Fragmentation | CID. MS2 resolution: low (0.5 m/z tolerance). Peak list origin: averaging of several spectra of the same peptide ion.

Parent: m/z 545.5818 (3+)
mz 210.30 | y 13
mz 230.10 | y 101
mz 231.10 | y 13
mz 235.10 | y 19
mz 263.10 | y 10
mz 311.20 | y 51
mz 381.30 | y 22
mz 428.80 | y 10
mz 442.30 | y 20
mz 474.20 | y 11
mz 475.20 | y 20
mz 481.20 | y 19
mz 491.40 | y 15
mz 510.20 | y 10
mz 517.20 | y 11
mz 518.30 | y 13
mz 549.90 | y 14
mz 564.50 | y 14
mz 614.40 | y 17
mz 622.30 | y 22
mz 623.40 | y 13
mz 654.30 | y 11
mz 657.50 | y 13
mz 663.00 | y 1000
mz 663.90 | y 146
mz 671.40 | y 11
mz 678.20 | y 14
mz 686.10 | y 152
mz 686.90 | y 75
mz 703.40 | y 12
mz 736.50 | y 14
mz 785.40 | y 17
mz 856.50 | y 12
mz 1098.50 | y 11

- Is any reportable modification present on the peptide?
  Yes. What should be reported: oxidation on M2.

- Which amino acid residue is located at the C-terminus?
  Residue: arginine (R).

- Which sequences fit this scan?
  YM(ox)PELEAYFHYR
Confidence in the match: very strong

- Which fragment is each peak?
  b2 (311.20) | b6-H2O++ (381.30) | y3 (475.20) | y4 (622.30) | y10++ (663.00)

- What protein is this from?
  Oligoribonuclease (orn, P0A784), residues 119 to 130.